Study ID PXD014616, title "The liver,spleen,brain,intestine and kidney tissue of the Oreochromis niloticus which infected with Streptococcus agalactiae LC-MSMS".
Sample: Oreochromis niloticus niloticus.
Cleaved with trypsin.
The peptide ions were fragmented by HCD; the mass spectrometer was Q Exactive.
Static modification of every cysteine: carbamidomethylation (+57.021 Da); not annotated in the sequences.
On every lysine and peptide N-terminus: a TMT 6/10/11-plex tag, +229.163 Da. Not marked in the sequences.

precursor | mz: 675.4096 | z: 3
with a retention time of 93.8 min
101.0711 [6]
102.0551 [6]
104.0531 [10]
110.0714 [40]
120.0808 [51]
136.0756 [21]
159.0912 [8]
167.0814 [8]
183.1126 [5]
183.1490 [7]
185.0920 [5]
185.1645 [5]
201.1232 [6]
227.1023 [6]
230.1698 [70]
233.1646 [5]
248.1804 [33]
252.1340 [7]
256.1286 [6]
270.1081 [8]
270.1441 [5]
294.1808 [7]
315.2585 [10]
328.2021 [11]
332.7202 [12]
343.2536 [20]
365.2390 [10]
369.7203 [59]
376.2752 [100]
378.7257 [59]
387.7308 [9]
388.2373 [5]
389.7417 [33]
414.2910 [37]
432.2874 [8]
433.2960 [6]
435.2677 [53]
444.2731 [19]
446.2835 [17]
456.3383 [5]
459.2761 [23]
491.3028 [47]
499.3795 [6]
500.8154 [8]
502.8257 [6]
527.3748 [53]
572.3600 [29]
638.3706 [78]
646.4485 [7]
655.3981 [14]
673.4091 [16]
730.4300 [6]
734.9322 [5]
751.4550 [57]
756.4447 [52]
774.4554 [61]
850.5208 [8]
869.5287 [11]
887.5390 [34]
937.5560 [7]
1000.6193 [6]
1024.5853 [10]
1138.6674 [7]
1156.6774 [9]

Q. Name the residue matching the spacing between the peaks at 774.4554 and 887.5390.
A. They sit 113.0836 apart, and that matches leucine or isoleucine (L/I) (residue mass 113.0841).

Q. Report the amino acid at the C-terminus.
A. Lysine, K.

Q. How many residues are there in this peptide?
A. The peptide has 15 residues.

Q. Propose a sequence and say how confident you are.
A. GTAITTILSSVLFDK [99%]

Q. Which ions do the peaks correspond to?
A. 120.0808 = imm. F | 183.1126 = internal LS-H2O | 201.1232 = internal LS | 230.1698 = cleaved tag | 376.2752 = y1 | 388.2373 = b2 | 459.2761 = b3 | 491.3028 = y2 | 572.3600 = b4 | 638.3706 = y3 | 655.3981 = b5-H2O | 673.4091 = b5 | 751.4550 = y4 | 756.4447 = b6-H2O | 774.4554 = b6 | 850.5208 = y5 | 887.5390 = b7 | 937.5560 = y6 | 1000.6193 = b8 | 1024.5853 = y7 | 1156.6774 = b10-H2O

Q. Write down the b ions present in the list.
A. b2, b3, b4, b5, b6, b7 and b8.